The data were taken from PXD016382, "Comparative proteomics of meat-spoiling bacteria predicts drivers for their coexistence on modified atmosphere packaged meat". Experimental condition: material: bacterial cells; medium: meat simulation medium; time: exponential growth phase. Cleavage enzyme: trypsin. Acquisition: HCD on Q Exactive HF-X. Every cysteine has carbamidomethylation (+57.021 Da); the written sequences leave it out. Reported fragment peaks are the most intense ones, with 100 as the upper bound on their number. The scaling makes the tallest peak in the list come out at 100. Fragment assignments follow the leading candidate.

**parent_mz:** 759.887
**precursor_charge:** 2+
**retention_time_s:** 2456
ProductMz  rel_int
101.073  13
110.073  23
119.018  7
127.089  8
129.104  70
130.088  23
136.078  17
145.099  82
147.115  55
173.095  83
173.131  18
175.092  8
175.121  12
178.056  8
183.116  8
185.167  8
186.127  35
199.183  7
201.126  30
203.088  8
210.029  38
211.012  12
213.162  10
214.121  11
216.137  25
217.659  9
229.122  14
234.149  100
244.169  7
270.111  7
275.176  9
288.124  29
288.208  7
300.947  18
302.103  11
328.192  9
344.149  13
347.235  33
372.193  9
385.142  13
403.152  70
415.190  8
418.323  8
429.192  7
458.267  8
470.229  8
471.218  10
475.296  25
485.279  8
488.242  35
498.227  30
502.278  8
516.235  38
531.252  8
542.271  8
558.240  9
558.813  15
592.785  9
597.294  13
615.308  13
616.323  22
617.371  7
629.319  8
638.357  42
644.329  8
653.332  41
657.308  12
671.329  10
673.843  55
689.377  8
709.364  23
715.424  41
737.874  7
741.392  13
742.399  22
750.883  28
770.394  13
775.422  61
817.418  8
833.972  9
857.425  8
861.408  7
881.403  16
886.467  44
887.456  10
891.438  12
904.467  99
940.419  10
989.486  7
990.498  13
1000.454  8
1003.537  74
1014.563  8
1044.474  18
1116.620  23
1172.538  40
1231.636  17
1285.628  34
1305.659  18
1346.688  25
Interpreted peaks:
- 101.07: imm. Q
- 110.07: imm. H
- 129.10: y1-H2O
- 130.09: y1-NH3
- 136.08: imm. Y
- 145.10: a2
- 147.12: y1
- 173.10: b2
- 173.13: int. LS-CO
- 183.12: int. LS-H2O
- 185.17: int. LV-CO
- 201.13: int. LS
- 213.16: int. LV
- 216.14: y2-H2O
- 229.12: int. DL
- 234.15: y2
- 270.11: b3-H2O
- 288.12: b3
- 302.10: int. ADD
- 328.19: int. DLV
- 344.15: int. DDL
- 347.24: y3
- 385.14: b4-H2O
- 403.15: b4
- 415.19: int. ADDL
- 429.19: int. HYQ
- 458.27: y4-NH3
- 475.30: y4
- 488.24: a5
- 498.23: b5-H2O
- 502.28: y8 2+
- 516.24: b5
- 558.24: int. EHYQ
- 558.81: y9 2+
- 597.29: b6-H2O
- 615.31: b6
- 616.32: y10 2+
- 638.36: y5
- 673.84: y11 2+
- 709.36: y12 2+
- 750.88: prec-H2O 2+
- 775.42: y6
- 881.40: b8
- 904.47: y7
- 1003.54: y8
- 1044.47: b9
- 1116.62: y9
- 1172.54: b10
- 1231.64: y10
- 1285.63: b11
- 1346.69: y11
Peptide candidates:
1. TADDLVEHYQLSK | high, 99%
Modifications: none; Elemental formula: C66H103N17O24; Calculated mass: 1517.7362 Da; Explained intensity: 71%; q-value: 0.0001; Neutral mass: 1517.759 Da; Residues whose order the peaks leave open: none